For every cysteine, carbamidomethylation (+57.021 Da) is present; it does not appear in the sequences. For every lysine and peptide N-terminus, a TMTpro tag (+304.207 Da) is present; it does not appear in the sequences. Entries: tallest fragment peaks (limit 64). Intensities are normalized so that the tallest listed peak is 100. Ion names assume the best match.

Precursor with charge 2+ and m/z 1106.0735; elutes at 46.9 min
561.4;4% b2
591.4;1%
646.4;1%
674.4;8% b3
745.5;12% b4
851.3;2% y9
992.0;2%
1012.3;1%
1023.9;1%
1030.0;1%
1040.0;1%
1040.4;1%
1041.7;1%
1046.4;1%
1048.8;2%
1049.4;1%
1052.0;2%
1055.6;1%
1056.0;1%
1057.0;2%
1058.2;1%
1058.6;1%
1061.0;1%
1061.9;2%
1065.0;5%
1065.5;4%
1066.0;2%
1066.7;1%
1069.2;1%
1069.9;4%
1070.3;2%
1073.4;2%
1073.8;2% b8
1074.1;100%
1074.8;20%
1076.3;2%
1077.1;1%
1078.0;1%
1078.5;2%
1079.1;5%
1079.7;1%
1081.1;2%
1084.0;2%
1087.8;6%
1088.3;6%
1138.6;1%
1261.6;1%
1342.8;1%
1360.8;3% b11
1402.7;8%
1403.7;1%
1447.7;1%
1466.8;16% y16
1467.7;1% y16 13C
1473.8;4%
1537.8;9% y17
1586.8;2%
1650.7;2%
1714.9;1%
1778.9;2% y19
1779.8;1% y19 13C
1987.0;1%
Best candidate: QQIAPSGSTSVSGGM[Oxidation]AAVSR
Confidence: 0.90
Not ruled out: none found
Mass error: +1.7 ppm; Intensity explained: 22%; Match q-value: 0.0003; Species: Streptomyces formicae

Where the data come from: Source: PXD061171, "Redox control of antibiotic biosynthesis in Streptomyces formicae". Sampled organism(s): Streptomyces formicae. The sample: material: whole-cell biomass; medium: SFM agar; time: 5 days growth. Digestion protease: trypsin. The fragmentation method was CID, and the measurements were made on Orbitrap Eclipse. Fragments were measured at unit resolution, so match them within 0.5 m/z.